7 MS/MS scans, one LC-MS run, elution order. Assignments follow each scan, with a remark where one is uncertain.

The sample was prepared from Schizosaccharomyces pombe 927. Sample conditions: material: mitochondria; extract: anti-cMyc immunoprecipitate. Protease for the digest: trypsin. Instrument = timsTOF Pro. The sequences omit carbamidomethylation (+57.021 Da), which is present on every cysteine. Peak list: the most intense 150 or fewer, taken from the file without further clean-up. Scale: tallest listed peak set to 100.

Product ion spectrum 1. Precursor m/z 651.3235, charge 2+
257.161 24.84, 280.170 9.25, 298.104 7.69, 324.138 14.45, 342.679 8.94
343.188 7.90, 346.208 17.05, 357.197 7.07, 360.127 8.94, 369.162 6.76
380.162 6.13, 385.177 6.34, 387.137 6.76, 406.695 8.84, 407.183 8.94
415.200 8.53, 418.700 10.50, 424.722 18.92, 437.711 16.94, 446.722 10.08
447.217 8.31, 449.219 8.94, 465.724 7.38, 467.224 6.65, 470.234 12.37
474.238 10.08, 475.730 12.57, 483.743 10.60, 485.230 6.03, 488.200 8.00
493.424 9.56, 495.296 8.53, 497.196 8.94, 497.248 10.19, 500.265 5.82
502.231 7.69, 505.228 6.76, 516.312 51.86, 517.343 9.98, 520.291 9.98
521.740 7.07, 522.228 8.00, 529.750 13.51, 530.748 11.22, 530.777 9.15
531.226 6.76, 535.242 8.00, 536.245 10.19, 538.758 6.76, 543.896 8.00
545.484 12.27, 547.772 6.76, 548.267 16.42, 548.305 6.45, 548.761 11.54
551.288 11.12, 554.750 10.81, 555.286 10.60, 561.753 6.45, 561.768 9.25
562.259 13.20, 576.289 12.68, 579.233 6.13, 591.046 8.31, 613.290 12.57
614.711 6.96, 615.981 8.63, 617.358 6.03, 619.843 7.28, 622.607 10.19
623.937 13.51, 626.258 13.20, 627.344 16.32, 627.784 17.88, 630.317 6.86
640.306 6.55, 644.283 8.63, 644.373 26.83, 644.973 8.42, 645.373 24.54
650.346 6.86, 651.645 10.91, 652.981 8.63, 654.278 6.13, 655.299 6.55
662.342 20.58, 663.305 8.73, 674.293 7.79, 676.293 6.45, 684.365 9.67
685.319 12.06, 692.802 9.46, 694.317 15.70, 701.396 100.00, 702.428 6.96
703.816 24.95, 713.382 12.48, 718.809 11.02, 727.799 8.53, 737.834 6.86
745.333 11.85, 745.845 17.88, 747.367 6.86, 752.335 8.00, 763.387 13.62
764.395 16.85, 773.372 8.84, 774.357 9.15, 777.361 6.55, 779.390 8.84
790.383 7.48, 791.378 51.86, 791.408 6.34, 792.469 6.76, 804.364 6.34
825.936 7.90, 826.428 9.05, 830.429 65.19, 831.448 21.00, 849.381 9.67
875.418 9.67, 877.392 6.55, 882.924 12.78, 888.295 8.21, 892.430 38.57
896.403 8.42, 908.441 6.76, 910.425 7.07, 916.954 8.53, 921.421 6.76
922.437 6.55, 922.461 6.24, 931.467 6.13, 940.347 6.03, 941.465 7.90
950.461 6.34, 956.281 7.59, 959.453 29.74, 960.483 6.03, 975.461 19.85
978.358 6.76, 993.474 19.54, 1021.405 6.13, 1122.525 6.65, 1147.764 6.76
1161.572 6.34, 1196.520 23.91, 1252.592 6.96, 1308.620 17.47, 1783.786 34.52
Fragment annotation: none made
Proposed peptide: no reliable match
Measured neutral mass: 1300.632 Da

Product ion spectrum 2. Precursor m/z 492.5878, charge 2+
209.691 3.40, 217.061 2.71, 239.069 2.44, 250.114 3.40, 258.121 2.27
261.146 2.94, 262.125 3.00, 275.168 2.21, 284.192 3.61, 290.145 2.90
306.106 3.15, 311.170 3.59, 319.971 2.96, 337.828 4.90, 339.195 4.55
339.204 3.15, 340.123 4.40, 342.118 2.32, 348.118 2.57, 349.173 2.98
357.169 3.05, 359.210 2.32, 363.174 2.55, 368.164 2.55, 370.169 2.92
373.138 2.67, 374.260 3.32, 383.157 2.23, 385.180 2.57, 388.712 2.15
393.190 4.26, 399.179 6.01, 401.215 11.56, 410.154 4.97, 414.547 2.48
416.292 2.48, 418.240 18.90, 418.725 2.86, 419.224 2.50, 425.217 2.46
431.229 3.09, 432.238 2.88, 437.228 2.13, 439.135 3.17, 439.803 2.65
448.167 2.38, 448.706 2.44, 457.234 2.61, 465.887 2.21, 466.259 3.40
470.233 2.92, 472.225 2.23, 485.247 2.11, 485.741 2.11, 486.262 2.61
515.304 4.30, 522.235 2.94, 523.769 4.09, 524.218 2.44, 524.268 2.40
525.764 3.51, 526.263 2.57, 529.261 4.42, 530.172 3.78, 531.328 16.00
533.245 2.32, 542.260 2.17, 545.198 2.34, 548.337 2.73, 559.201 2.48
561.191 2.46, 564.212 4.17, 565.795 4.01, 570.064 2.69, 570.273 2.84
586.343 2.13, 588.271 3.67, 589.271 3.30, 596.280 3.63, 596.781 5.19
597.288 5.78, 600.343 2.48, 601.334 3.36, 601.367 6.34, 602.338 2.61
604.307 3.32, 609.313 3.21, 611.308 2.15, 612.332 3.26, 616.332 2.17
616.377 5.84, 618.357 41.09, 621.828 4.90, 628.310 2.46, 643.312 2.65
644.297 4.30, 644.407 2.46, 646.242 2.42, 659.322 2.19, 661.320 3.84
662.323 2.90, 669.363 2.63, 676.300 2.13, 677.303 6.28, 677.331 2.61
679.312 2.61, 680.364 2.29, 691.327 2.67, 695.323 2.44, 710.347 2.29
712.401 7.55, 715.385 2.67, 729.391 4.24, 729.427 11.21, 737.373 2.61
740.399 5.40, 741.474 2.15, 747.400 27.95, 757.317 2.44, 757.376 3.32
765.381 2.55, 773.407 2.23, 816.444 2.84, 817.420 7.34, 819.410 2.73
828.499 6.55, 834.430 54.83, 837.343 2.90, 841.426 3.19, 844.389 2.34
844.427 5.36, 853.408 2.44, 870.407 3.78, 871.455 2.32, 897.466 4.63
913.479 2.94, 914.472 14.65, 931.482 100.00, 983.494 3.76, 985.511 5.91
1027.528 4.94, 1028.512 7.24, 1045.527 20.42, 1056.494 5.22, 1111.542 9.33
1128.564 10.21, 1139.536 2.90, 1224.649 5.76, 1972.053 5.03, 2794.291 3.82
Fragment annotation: none made
Proposed peptide: no reliable match
Measured neutral mass: 983.161 Da

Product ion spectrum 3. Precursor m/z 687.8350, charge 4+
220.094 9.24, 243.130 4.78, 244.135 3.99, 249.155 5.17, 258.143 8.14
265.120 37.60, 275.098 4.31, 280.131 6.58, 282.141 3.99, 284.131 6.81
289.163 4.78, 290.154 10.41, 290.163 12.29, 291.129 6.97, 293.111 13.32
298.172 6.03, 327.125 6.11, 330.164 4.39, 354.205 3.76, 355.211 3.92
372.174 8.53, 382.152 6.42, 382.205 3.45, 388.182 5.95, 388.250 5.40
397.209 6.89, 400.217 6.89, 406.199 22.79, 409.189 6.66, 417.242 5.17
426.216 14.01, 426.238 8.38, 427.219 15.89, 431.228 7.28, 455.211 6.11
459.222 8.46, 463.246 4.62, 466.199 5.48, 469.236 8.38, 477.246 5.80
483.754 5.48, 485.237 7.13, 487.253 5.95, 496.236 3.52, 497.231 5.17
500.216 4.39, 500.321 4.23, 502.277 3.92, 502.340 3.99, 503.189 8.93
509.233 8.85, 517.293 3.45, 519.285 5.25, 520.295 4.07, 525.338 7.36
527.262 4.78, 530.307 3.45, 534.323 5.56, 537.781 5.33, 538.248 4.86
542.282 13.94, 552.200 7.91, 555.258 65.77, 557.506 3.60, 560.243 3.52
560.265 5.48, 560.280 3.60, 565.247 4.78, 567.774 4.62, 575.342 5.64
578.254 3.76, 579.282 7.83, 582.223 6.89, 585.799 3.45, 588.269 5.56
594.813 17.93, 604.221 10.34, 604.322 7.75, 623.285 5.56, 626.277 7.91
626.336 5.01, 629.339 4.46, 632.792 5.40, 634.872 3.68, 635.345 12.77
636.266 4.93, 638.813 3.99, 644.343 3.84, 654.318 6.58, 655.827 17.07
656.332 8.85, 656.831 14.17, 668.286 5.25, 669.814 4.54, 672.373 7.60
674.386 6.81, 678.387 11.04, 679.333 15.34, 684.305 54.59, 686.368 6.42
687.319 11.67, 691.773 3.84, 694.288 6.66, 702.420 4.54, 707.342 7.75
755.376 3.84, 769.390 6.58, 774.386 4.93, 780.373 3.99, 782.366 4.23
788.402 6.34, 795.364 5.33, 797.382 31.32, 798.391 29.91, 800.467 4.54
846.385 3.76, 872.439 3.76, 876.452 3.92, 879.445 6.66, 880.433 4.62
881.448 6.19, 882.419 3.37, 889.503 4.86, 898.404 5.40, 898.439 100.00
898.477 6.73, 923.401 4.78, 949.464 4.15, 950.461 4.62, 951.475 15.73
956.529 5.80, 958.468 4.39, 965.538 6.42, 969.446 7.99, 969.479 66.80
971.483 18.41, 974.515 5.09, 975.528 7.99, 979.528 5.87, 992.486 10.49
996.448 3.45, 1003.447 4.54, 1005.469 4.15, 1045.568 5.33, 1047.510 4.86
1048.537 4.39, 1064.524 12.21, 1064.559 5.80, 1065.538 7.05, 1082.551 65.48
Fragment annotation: none made
Proposed peptide: unidentified
Measured neutral mass: 2747.311 Da

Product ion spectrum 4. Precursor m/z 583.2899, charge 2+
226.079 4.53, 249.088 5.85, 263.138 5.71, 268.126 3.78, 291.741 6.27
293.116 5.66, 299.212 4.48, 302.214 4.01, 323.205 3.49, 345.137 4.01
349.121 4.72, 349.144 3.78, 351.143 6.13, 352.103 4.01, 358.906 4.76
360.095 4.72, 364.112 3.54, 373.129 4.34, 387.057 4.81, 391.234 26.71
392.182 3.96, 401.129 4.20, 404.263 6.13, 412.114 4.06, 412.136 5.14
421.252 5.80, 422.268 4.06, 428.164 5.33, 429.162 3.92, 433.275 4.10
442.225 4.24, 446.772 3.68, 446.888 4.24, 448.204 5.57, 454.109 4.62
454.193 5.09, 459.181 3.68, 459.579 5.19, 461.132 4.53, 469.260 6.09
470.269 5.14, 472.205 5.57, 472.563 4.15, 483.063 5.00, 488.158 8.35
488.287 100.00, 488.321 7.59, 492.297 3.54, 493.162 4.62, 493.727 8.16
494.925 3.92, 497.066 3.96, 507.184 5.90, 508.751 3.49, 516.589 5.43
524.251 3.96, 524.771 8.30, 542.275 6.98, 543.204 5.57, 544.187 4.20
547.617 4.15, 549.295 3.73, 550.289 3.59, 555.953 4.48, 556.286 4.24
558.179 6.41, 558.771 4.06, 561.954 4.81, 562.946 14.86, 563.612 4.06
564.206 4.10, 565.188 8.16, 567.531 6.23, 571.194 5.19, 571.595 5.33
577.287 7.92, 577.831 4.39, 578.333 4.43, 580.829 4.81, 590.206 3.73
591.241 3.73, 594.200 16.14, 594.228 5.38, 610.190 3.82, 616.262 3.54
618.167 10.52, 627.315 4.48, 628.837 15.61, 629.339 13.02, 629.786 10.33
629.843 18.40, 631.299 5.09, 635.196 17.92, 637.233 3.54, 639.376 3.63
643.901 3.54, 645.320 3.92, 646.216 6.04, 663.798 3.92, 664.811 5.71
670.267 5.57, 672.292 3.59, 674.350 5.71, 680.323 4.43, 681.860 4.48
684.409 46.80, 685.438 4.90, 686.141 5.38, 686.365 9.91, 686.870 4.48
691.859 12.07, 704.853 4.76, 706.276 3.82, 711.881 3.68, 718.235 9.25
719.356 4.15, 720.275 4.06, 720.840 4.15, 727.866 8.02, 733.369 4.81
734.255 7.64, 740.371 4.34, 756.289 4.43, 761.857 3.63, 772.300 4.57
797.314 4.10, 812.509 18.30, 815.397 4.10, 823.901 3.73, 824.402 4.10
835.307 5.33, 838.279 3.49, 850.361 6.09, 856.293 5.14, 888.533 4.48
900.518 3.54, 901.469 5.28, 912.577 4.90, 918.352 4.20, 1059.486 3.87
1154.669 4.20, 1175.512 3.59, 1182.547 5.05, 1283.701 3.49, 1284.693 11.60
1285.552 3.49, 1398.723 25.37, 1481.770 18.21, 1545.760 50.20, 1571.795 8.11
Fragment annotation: none made
Proposed peptide: none found
Measured neutral mass: 1164.565 Da

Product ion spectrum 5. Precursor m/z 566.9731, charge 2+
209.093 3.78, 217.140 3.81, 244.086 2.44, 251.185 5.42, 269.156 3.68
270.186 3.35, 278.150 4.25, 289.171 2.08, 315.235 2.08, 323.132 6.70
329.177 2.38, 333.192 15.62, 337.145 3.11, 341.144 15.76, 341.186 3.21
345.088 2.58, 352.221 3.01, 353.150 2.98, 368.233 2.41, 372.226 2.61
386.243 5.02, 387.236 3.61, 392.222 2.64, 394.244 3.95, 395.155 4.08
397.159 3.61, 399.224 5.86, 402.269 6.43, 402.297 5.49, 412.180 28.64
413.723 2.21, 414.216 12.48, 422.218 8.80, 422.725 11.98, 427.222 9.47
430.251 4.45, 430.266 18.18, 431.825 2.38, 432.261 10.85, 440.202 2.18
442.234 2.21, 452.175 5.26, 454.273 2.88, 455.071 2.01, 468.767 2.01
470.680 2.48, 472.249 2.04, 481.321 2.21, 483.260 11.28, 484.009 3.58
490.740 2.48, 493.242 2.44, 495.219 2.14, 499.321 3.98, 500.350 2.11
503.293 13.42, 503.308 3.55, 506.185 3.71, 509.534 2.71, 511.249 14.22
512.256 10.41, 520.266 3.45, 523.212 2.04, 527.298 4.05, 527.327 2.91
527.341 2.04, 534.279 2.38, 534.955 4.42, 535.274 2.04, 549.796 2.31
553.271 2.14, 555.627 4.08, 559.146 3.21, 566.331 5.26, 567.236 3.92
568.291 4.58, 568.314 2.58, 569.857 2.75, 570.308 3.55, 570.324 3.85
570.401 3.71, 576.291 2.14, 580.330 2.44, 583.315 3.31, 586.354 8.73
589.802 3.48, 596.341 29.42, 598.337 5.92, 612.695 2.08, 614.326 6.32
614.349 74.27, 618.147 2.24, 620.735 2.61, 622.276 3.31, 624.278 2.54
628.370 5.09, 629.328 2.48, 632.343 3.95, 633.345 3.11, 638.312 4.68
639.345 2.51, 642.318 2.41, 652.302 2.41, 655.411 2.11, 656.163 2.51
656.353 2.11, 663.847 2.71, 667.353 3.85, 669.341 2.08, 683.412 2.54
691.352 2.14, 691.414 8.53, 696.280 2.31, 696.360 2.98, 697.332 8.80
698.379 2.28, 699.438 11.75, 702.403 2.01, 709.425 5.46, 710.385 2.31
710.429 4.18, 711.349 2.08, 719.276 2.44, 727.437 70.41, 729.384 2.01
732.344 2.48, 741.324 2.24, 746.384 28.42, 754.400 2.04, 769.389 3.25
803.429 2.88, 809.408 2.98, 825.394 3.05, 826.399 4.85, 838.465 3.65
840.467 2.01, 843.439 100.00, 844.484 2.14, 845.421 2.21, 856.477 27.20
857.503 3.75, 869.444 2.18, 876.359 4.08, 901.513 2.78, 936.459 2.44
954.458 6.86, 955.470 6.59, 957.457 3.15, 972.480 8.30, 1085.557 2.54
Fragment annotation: none made
Proposed peptide: no peptide assigned
Measured neutral mass: 1131.932 Da

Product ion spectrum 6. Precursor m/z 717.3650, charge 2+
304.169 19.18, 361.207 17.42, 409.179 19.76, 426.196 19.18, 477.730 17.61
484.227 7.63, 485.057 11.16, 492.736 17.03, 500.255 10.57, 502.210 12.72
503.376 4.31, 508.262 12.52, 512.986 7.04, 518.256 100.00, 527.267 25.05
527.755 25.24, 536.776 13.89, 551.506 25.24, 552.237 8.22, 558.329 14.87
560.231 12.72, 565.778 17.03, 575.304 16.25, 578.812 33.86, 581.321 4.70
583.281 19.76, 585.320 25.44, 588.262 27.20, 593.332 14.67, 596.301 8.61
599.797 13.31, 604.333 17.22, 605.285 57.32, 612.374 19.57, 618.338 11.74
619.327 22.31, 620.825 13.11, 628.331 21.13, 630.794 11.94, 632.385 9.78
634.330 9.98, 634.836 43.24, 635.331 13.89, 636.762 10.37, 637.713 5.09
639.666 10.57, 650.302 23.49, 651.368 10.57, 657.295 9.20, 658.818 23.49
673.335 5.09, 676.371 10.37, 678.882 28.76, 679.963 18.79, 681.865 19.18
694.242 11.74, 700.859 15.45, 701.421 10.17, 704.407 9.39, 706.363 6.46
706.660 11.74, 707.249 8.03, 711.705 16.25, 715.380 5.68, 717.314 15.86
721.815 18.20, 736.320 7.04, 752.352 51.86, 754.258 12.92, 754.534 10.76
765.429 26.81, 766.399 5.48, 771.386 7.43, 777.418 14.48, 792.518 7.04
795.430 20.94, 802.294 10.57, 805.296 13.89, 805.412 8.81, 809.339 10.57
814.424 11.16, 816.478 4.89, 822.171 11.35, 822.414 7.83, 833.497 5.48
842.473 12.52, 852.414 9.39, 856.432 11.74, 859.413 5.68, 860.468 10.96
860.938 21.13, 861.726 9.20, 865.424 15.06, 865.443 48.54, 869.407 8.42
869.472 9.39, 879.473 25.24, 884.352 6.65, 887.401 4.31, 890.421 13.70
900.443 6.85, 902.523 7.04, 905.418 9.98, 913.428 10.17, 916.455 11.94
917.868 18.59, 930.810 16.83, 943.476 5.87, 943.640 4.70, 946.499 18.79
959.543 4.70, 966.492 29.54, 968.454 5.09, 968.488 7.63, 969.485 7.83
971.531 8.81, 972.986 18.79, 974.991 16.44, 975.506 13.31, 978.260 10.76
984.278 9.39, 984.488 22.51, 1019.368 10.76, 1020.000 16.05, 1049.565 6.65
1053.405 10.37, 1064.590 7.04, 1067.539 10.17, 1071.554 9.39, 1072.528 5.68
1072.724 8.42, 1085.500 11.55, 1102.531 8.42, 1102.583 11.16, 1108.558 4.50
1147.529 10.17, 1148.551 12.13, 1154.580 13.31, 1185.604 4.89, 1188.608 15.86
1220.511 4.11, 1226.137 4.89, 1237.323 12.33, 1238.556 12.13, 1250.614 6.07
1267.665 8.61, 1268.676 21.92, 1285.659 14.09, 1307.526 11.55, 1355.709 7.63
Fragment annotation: none made
Proposed peptide: no peptide assigned
Measured neutral mass: 1432.715 Da

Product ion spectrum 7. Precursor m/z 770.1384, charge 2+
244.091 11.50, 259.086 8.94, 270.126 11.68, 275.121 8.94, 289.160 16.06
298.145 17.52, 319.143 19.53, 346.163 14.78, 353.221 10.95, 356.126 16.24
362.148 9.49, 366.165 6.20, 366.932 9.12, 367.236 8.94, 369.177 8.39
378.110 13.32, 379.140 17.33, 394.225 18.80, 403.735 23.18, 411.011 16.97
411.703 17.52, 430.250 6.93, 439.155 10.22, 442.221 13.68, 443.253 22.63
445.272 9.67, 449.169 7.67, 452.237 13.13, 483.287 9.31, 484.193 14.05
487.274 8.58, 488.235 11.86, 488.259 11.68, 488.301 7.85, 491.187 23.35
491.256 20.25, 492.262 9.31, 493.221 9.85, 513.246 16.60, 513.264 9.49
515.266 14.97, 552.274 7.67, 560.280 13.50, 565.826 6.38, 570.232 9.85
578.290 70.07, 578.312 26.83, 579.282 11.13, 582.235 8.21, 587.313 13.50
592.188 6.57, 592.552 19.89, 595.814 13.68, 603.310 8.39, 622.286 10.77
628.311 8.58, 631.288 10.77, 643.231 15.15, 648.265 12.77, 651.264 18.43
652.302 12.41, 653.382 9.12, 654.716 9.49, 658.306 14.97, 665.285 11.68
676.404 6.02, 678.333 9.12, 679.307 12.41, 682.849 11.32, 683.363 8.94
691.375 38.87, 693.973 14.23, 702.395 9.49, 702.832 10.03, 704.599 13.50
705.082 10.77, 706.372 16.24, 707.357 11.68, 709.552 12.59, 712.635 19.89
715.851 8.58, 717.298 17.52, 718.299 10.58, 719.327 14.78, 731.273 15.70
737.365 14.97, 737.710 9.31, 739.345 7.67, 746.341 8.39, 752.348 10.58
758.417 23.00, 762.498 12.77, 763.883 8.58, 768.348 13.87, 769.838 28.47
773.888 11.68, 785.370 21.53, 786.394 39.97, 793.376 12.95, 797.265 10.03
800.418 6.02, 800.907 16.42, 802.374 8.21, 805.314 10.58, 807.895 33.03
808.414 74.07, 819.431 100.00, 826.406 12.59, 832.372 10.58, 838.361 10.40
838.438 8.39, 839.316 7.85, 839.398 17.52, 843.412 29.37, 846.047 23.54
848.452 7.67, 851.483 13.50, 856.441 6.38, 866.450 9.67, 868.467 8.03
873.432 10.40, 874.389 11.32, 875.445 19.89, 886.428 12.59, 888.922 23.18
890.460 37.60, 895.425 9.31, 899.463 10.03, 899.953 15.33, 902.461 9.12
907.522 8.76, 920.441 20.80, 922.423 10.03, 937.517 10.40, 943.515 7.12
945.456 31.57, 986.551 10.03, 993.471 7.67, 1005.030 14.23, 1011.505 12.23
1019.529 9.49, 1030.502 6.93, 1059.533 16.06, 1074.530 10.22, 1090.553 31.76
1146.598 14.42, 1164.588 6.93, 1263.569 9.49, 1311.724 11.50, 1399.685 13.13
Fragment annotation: none made
Proposed peptide: no reliable match
Measured neutral mass: 1538.262 Da